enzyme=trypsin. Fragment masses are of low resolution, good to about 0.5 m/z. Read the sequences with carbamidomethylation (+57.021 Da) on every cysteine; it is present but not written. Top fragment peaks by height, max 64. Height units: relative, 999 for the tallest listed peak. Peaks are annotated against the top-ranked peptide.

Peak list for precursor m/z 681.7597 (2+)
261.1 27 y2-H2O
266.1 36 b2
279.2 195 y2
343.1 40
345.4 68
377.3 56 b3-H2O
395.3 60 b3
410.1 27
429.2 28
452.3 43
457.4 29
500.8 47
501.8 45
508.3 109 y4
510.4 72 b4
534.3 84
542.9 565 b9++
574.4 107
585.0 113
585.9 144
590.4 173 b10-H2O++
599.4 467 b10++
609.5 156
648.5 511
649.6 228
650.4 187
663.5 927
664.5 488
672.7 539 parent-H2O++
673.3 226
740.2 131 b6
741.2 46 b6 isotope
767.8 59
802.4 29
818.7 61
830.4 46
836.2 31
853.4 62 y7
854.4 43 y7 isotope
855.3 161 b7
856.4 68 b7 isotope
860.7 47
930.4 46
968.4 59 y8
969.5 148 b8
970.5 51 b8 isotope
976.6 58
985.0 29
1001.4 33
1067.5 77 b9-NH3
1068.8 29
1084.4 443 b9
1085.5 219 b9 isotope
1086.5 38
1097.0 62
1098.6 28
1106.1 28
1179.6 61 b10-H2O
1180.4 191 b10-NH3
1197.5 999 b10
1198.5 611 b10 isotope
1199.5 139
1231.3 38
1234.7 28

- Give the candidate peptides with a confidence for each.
  KHEDDDDNDIM[+15.9949] (prob. 99%)

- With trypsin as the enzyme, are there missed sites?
  1, namely after K1.

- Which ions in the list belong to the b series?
  b2, b3, b4, b6, b7, b8, b9 and b10.

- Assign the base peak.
  Peak at m/z 1197.5, assigned b10: the first 10 residues (KHEDDDDNDI), charge 1+.